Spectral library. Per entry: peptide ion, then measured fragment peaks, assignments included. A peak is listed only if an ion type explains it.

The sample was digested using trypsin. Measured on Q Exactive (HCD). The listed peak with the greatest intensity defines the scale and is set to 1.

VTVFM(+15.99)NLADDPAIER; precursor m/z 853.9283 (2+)
120.0809 [0.11] [immonium F]; 141.1022 [0.02] [int. PA-CO]; 169.0971 [0.02] [int. PA];
173.1285 [0.09] [a2]; 175.1190 [0.13] [y1]; 183.1128 [0.15] [b2-H2O];
201.1233 [0.16] [b2]; 219.1492 [0.04] [int. VF-CO]; 228.1343 [0.02] [int. NL];
247.1441 [0.03] [int. VF]; 262.0855 [0.07] [int. M(+15.99)N]; 282.1811 [0.27] [b3-H2O];
295.1111 [0.12] [int. FM(+15.99)]; 300.1916 [0.05] [b3]; 304.1614 [0.10] [y2];
330.1808 [0.02] [int. TVF-H2O]; 348.1916 [0.03] [int. TVF]; 375.1696 [0.04] [int. M(+15.99)NL];
394.1793 [0.04] [int. VFM(+15.99)]; 409.1541 [0.08] [int. FM(+15.99)N]; 417.2454 [0.03] [y3];
419.2653 [0.03] [a4]; 447.2599 [0.03] [b4]; 488.2828 [0.02] [y4];
495.2249 [0.04] [int. TVFM(+15.99)]; 508.2235 [0.02] [int. VFM(+15.99)N]; 522.2387 [0.04] [int. FM(+15.99)NL];
568.3082 [0.02] [y5-NH3]; 576.2856 [0.02] [b5-H2O]; 585.3355 [1.00] [y5];
594.2941 [0.02] [b5]; 672.3320 [0.02] [y12-CH4SO 2+]; 691.3143 [0.03] [b6-NH3];
700.3621 [0.16] [y6]; 704.3382 [0.03] [y12 2+]; 757.4233 [0.02] [b7-CH4SO];
815.3889 [0.18] [y7]; 821.4207 [0.02] [b7]; 886.4260 [0.47] [y8];
999.5101 [0.14] [y9]; 1096.5276 [0.04] [y10-NH3]; 1113.5537 [0.26] [y10];
1196.5917 [0.10] [y11-CH4SO]; 1243.5720 [0.02] [y11-NH3]; 1260.5892 [0.09] [y11];
1343.6593 [0.08] [y12-CH4SO]; 1407.6583 [0.06] [y12]; 1442.7269 [0.02] [y13-CH4SO]
Assignment confidence: 99%

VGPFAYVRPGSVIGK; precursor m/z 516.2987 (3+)
120.0810 [0.34] [immonium F]; 127.0867 [0.35] [int. GP-CO]; 129.1023 [0.79] [a2];
130.0863 [0.30] [y1-NH3]; 136.0757 [0.70] [immonium Y]; 147.1127 [0.45] [y1];
155.0814 [0.38] [int. GP]; 157.0971 [0.23] [b2]; 159.1127 [0.23] [y3 2+];
186.1237 [0.25] [y2-H2O]; 187.1077 [0.14] [y2-NH3]; 191.1176 [0.07] [int. FA-CO];
204.1342 [1.00] [y2]; 217.1335 [0.75] [int. PF-CO]; 219.1126 [0.07] [int. FA];
245.1283 [0.27] [int. PF]; 302.1497 [0.17] [int. GPF]; 316.1653 [0.15] [int. PFA];
317.2182 [0.30] [y3]; 373.1872 [0.09] [int. GPFA]; 456.7854 [0.10] [y9 2+];
464.2663 [0.49] [y13 3+]; 464.6006 [0.58] [y13 3+ isotope]; 538.3192 [0.29] [y10 2+];
573.8353 [0.88] [y11 2+]; 647.3691 [0.80] [y12 2+]; 657.3921 [0.17] [y7];
695.8956 [0.18] [y13 2+]; 724.4059 [0.38] [y14 2+]; 724.9071 [0.40] [y14 2+ isotope];
813.4938 [0.11] [y8]; 912.5629 [0.13] [y9]; 1075.6334 [0.18] [y10];
1131.5923 [0.10] [b11]; 1146.6617 [0.17] [y11]; 1293.7330 [0.10] [y12]
Assignment confidence: 99%

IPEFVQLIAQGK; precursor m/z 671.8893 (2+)
101.0711 [0.10] [immonium Q]; 102.0551 [0.04] [immonium E]; 120.0806 [0.13] [immonium F];
129.1021 [0.18] [y1-H2O]; 130.0860 [0.06] [y1-NH3]; 147.1125 [0.13] [y1];
183.1489 [0.21] [a2]; 186.1233 [0.07] [y2-H2O]; 187.1073 [0.04] [y2-NH3];
199.1074 [0.45] [int. PE-CO]; 200.1026 [0.06] [int. AQ]; 204.1339 [0.40] [y2];
211.1437 [0.20] [b2]; 219.1489 [0.06] [int. FV-CO]; 227.1021 [1.00] [int. PE];
228.1337 [0.06] [int. VQ]; 242.1494 [0.06] [int. QL]; 247.1438 [0.04] [int. FV];
249.1228 [0.06] [int. EF-CO]; 277.1180 [0.06] [int. EF]; 314.1813 [0.13] [y3-H2O];
315.1656 [0.18] [y3-NH3]; 332.1920 [0.18] [y3]; 340.1859 [0.16] [b3];
341.2177 [0.07] [int. VQL]; 355.2330 [0.05] [int. QLI]; 374.1701 [0.55] [int. PEF];
375.2016 [0.10] [int. FVQ]; 386.2018 [0.04] [y4-NH3]; 403.2290 [0.54] [y4];
426.2701 [0.05] [int. QLIA]; 459.2598 [0.06] [a4]; 473.2385 [0.18] [int. PEFV];
487.2544 [0.05] [b4]; 488.2862 [0.07] [int. FVQL]; 516.3132 [0.26] [y5];
558.3261 [0.04] [a5]; 586.3227 [0.04] [b5]; 601.2971 [0.11] [int. PEFVQ];
606.3423 [0.04] [y11-H2O 2+]; 606.8372 [0.05] [y11-NH3 2+]; 615.3475 [0.36] [y11 2+];
629.3966 [0.24] [y6]; 686.3871 [0.04] [a6]; 714.3805 [0.21] [b6];
740.4292 [0.15] [y7-NH3]; 757.4546 [0.28] [y7]; 827.4639 [0.11] [b7];
856.5234 [0.24] [y8]; 1003.5912 [0.33] [y9]; 1132.6345 [0.19] [y10];
1229.6882 [0.09] [y11]
Assignment confidence: 99%